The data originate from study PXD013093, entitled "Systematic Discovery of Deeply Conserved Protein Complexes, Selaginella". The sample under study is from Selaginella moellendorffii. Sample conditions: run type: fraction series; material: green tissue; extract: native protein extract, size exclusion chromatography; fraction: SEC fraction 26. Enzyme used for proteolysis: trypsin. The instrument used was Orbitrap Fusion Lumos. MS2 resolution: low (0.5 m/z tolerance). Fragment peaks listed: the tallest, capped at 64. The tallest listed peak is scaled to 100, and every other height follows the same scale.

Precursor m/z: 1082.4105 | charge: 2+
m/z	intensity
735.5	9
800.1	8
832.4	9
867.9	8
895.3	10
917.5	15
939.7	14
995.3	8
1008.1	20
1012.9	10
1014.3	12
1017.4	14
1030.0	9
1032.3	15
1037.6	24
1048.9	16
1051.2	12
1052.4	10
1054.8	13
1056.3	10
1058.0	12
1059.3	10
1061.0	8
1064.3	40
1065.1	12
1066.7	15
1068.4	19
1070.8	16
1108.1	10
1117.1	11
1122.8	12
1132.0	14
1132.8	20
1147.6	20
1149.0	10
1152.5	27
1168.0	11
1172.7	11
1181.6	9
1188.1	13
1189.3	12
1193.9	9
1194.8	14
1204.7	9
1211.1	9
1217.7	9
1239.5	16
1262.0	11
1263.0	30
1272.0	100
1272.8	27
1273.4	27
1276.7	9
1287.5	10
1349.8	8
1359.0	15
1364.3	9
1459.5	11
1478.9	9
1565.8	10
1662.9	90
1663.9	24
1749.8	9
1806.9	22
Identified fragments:
y8	917.5
y18 2+	939.7
y21 2+ or y9	1032.3
y10	1147.6
y13	1478.9
y14	1565.8
y15	1662.9
y15 isotope	1663.9
y16	1749.8
y17	1806.9
Top candidate: TGGAAGSPSSEDDDSDDDHSEL, 90%
Molecular formula: C82H122N24O45
Share of listed intensity explained: 22%
Backbone bonds with an ion: 8 of 21